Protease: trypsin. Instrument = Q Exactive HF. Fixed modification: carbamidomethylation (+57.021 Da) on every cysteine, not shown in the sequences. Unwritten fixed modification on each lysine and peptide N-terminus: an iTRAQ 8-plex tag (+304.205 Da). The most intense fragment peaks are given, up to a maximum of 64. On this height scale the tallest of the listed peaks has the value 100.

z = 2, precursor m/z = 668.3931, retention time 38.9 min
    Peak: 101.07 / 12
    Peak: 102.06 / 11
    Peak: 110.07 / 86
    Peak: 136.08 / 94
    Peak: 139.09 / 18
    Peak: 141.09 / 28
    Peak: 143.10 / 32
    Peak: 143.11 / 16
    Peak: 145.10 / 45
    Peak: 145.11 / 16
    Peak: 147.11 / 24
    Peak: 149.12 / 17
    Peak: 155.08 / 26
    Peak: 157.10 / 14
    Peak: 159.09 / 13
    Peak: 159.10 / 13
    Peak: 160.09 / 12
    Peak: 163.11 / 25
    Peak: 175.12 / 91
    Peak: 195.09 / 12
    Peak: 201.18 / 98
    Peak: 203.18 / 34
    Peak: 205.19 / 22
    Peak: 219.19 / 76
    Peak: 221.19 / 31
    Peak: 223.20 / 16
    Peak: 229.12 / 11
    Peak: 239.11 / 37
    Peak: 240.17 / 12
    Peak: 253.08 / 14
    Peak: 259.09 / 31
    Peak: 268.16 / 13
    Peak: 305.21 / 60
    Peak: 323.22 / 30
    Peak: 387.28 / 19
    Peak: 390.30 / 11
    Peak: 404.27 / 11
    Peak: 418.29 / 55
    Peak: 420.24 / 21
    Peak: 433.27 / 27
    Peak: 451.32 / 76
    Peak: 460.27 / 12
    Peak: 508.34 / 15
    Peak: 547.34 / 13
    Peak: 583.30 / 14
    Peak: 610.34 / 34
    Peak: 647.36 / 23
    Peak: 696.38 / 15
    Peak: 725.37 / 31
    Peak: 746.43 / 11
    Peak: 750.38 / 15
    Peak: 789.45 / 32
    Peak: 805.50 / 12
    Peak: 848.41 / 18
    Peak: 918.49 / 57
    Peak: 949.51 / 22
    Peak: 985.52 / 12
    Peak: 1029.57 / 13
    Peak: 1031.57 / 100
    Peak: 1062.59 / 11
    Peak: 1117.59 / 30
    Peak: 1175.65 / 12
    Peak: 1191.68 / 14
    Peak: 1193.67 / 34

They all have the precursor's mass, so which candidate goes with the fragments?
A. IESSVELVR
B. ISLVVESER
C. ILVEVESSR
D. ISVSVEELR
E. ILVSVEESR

(A)
Matched fragment ions of the b and y series: 8 for A, 3 for B, 3 for C, 3 for D and 3 for E.

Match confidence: 98%
Peak annotations:
mz,ion
175.12,y(1) +R
387.28,y(3) +LV
789.45,y(7)
918.49,y(8) +E
418.29,b(1) +I
547.34,b(2) +E
949.51,b(6)
1062.59,b(7) +L
390.30,a(1)
102.06,E immonium